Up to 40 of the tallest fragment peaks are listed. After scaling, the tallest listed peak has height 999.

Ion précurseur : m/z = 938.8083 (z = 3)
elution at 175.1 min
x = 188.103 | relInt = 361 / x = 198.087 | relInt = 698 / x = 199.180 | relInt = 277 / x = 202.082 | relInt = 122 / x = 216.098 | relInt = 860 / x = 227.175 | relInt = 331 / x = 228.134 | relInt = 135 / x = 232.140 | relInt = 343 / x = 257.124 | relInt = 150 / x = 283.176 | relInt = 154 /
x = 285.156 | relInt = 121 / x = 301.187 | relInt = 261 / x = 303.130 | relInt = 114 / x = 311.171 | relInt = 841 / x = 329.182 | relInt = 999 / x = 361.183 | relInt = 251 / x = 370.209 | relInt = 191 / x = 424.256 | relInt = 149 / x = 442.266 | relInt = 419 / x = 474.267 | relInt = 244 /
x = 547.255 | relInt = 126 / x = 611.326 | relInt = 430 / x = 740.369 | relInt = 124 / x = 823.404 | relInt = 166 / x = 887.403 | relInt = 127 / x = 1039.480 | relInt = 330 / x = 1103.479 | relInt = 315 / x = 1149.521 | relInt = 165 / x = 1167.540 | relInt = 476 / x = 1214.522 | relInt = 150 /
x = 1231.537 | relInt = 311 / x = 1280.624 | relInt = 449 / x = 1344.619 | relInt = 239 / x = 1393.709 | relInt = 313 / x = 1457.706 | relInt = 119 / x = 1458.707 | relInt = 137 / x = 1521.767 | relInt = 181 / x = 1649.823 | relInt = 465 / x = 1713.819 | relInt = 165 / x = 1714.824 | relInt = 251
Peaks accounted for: 232.140 (y2 +GR) | 361.183 (y3 +E) | 474.267 (y4 +L) | 611.326 (y5 +H) | 740.369 (y6 +E) | 887.403 (y7 +M(ox)) | 1103.479 (y9 +SE) | 1231.537 (y10 +Q) | 1344.619 (y11 +I) | 1457.706 (y12 +L) | 1713.819 (y15 +GAQ) | 216.098 (b2 +NT) | 329.182 (b3 +I) | 442.266 (b4 +I) | 823.404 (y7-CH4SO) | 1039.480 (y9-CH4SO) | 1167.540 (y10-CH4SO) | 1214.522 (y10-NH3) | 1280.624 (y11-CH4SO) | 1393.709 (y12-CH4SO) | 1521.767 (y13-CH4SO) | 1649.823 (y15-CH4SO) | 198.087 (b2-H2O) | 311.171 (b3-H2O) | 424.256 (b4-H2O) | 188.103 (a2) | 301.187 (a3) | 199.180 (int(II-CO)) | 202.082 (int(SN)) | 227.175 (int(II)) | 228.134 (int(NI)) | 257.124 (int(GAQ)) | 285.156 (int(NIG)) | 303.130 (int(TSN)) | 370.209 (int(IGAQ)) | 1458.707 (y12 isotope) | 1714.824 (y15 isotope)
Best candidate: NTIIIMTSNIGAQLIQSEM(ox)EHLEGR
Certainty: 0.99
Formula: C118H200N34O41S2; Theoretical neutral mass: 2813.4052 Da; Explained intensity: 96%; Bonds covered: 14 of 24; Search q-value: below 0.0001; Protein match: Probable chaperone protein ClpB 1 (clpB1, Q8KG79); Measured neutral mass: 2813.403 Da

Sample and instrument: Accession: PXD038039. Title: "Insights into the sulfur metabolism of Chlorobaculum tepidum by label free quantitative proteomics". Organism: Chlorobaculum tepidum TLS. Sample conditions: material: whole cell lysate; time: 40 hours post incubation. The peptides result from digestion with trypsin. Fragmentation type: HCD.